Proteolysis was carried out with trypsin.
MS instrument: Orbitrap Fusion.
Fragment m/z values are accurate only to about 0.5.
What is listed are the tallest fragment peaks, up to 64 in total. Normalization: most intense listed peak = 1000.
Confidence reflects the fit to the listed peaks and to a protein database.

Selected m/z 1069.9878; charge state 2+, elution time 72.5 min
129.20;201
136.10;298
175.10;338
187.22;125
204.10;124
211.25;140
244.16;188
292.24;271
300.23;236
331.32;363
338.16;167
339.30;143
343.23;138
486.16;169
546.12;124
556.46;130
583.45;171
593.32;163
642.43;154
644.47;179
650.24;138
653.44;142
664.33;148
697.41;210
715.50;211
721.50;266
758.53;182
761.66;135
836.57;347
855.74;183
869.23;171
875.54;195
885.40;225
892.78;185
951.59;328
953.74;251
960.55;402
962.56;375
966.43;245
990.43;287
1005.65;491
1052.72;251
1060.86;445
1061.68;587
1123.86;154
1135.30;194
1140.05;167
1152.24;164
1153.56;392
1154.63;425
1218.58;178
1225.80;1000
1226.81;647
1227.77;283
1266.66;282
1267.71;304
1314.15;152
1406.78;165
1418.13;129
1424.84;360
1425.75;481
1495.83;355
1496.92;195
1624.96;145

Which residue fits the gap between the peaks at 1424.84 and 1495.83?
The spacing comes out at 70.99. That corresponds to alanine (A), residue mass 71.04.

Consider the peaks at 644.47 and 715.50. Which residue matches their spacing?
Measured gap 71.03 versus residue mass 71.04: a match to alanine (A).

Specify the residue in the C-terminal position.
R, that is, arginine.

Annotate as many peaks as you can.
175.10 → y1 +R
331.32 → y3 +GV
593.32 → y5 +FD
664.33 → y6 +A
721.50 → y7 +G
836.57 → y8 +D
951.59 → y9 +D
1153.56 → y10 +W[Oxidation]
1266.66 → y11 +L
1424.84 → y13 +GT
1495.83 → y14 +A
1624.96 → y15 +E
300.23 → b3 +LEG
644.47 → b7
715.50 → b8 +A
1406.78 → y13-H2O
697.41 → b8-H2O
343.23 → a4
1060.86 → precursor-H2O 2+
1496.92 → y14 M+1

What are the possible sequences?
1. LEGAGSEAGTLW[Oxidation]DDGAFDGVR, 90%

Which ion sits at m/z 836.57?
Peak at m/z 836.57, assigned y8: the last 8 residues (DGAFDGVR), charge 1+.

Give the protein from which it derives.
Jacalin-related lectin 34 (JAL34, O04310), residues 563 to 583 (other genes whose proteins hold it: 3).